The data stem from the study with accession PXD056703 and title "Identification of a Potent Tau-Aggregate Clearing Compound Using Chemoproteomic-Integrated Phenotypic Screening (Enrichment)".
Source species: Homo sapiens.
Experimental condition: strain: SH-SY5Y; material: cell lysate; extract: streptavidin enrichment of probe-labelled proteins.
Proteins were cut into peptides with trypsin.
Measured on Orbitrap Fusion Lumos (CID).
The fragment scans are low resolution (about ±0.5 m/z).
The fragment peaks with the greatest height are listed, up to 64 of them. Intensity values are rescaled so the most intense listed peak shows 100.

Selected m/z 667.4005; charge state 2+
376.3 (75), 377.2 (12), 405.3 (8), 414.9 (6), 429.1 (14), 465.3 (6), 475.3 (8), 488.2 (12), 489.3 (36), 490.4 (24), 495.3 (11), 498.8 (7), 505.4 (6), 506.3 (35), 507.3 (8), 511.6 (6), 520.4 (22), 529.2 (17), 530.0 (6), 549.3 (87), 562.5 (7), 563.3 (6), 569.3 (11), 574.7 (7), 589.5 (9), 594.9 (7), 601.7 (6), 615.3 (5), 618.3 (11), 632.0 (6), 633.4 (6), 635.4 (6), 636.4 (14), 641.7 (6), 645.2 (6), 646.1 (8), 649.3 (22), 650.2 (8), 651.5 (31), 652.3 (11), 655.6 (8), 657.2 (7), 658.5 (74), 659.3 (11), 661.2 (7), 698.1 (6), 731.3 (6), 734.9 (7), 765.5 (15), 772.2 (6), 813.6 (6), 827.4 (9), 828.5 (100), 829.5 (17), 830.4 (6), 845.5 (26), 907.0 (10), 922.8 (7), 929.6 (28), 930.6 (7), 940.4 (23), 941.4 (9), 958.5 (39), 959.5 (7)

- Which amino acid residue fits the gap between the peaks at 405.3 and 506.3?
  The two peaks differ by 101.0; this matches threonine (T), residue mass 101.0.

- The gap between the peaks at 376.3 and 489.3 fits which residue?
  Delta = 113.0; match: leucine or isoleucine (L/I) (residue mass 113.1).

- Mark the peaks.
  - y1, 376.3
- y2, 489.3
- y3, 618.3
- y5, 828.5
- y6, 929.6
- y6^2, 465.3
- y7^2, 529.2
- b3, 405.3
- b4, 506.3
- b7, 845.5
- b8, 958.5
- b4-18, 488.2
- b7-18, 827.4
- b8-18, 940.4
- parent-18^2, 658.5
- b4 M+1, 507.3
- y5 M+1, 829.5
- b8-18 M+1, 941.4
- b8 M+1, 959.5

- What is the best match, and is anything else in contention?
  * LYQTPLELK[TMT6plex]: 99%

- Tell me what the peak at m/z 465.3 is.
  The ion y6^2 gives the peak at m/z 465.3; it corresponds to the last 6 residues (TPLELK), charge 2+.

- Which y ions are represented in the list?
  y1, y2, y3, y5, y6 and y7.